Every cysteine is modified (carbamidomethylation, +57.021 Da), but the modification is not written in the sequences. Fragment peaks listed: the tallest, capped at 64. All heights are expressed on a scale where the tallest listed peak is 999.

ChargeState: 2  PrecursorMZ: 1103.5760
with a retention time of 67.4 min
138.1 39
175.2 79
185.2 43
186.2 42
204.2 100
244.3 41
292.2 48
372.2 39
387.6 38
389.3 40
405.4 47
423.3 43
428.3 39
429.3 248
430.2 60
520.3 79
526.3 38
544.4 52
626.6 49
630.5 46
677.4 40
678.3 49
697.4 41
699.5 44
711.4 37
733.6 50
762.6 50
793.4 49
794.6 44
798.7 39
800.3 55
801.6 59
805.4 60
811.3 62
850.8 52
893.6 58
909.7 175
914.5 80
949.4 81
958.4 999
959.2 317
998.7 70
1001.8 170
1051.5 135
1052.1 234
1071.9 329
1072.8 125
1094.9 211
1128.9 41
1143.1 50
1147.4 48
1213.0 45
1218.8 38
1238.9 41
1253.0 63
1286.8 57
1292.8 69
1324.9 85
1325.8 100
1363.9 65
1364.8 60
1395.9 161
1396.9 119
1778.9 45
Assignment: GM[Oxidation]SPPPLDAPLSIIEKDPNAK
How sure: probable, 90%
Modified residues: oxidation on M2 | Calculated monoisotopic mass: 2205.1351 Da | Bond coverage: 9 of 20 | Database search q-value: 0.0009 | Organism: Arabidopsis thaliana
Matched peaks:
138.1 39 "?"
175.2 79 "?"
185.2 43 "?"
186.2 42 "?"
204.2 100 "?"
244.3 41 "?"
292.2 48 "b3"
372.2 39 "?"
387.6 38 "?"
389.3 40 "b4"
405.4 47 "?"
423.3 43 "?"
428.3 39 "?"
429.3 248 "y4"
430.2 60 "y4 isotope"
520.3 79 "?"
526.3 38 "y5-H2O"
544.4 52 "y5"
626.6 49 "?"
630.5 46 "?"
677.4 40 "?"
678.3 49 "b7-H2O"
697.4 41 "?"
699.5 44 "?"
711.4 37 "?"
733.6 50 "?"
762.6 50 "?"
793.4 49 "b8-H2O"
794.6 44 "?"
798.7 39 "?"
800.3 55 "?"
801.6 59 "y7"
805.4 60 "?"
811.3 62 "b8"
850.8 52 "?"
893.6 58 "?"
909.7 175 "y17++"
914.5 80 "y8"
949.4 81 "?"
958.4 999 "y18++"
959.2 317 "?"
998.7 70 "?"
1001.8 170 "y19++"
1051.5 135 "?"
1052.1 234 "?"
1071.9 329 "?"
1072.8 125 "?"
1094.9 211 "prec-H2O++"
1128.9 41 "?"
1143.1 50 "?"
1147.4 48 "?"
1213.0 45 "?"
1218.8 38 "?"
1238.9 41 "?"
1253.0 63 "?"
1286.8 57 "?"
1292.8 69 "b13"
1324.9 85 "y12"
1325.8 100 "?"
1363.9 65 "?"
1364.8 60 "?"
1395.9 161 "y13"
1396.9 119 "y13 isotope"
1778.9 45 "?"

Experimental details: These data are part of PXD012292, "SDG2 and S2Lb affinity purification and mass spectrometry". Origin (species): Arabidopsis thaliana. Sample details: material: seedlings; time: 10 days old. Digestion: trypsin. The peptides were measured on Orbitrap Fusion. Fragment masses are of low resolution, good to about 0.5 m/z.